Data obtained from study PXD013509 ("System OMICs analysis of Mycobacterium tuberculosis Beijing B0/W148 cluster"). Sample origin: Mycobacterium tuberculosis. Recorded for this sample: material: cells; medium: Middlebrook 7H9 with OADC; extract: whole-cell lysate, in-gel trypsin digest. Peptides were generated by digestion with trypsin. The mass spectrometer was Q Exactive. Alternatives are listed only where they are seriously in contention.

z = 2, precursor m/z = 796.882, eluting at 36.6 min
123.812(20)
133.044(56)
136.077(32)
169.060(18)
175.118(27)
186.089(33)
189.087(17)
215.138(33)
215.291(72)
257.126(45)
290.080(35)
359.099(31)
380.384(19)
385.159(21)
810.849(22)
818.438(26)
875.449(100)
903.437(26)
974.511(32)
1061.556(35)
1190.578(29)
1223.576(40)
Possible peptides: {"EIC[Carbamidomethyl]ESVGGADTVLSR": "90%"}
Formula: C64H109N19O26S
Matched intensity: 39%
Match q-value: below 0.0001
Marked peaks:
123.812(20) <?>
133.044(56) <?>
136.077(32) <?>
169.060(18) <?>
175.118(27) <y1>
186.089(33) <?>
189.087(17) <?>
215.138(33) <a2>
215.291(72) <?>
257.126(45) <?>
290.080(35) <?>
359.099(31) <?>
380.384(19) <?>
385.159(21) <b3-H2O>
810.849(22) <?>
818.438(26) <y8>
875.449(100) <y9>
903.437(26) <?>
974.511(32) <y10>
1061.556(35) <y11>
1190.578(29) <y12>
1223.576(40) <?>